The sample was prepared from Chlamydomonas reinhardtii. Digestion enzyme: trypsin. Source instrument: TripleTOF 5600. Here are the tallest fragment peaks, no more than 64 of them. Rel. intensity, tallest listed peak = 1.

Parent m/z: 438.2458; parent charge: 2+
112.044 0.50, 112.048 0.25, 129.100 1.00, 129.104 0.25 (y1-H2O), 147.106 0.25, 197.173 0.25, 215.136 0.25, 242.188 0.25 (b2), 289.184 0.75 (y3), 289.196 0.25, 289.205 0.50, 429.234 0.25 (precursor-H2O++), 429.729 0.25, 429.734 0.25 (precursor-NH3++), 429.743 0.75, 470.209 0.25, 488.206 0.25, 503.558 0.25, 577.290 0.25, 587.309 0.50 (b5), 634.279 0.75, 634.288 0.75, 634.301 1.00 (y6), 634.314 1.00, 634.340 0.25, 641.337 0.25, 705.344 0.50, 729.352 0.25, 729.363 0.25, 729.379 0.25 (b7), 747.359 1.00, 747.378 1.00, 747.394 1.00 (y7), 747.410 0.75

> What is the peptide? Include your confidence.
1. KLTEDAAK	0.95

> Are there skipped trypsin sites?
1 (after K1).

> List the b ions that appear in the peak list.
b2, b5 and b7.

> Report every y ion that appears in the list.
y3, y6 and y7.